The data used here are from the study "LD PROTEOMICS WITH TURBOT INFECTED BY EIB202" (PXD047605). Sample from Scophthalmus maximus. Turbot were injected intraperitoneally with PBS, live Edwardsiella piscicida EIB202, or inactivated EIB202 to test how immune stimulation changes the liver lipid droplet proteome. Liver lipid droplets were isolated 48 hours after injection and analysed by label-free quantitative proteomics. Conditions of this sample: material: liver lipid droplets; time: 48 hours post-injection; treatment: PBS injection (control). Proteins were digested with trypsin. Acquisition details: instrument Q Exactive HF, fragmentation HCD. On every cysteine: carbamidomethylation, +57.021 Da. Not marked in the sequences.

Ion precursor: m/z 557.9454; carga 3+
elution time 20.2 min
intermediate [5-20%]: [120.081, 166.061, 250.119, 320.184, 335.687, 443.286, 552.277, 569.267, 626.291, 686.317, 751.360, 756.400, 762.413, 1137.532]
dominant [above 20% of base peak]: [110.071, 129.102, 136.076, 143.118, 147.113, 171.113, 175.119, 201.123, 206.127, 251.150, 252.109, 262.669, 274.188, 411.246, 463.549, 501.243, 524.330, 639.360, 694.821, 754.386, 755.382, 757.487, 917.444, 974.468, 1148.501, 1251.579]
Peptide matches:
  AVIHNYGYDDLHVR (99%)
Modified residues: none
Precursor error: -1.3 ppm
Matched intensity: 81%
Bonds covered: 12 of 13
Measured neutral mass: 1670.814 Da
Identified fragments: immonium H = 110.071, immonium Y = 136.076, a2 = 143.118, b2 = 171.113, y1 = 175.119, y3^2 = 206.127, IH internal = 251.150, HN internal = 252.109, y4^2 = 262.669, y2 = 274.188, y5^2 = 320.184, y3 = 411.246, y11^3 = 463.549, y12^3 = 501.243, y4 = 524.330, y9^2 = 569.267, y10^2 = 626.291, y5 = 639.360, y11^2 = 694.821, y12^2 = 751.360, y6 = 754.386, b7 = 755.382, y7 = 917.444, y8 = 974.468, y9 = 1137.532, b10 = 1148.501, y10 = 1251.579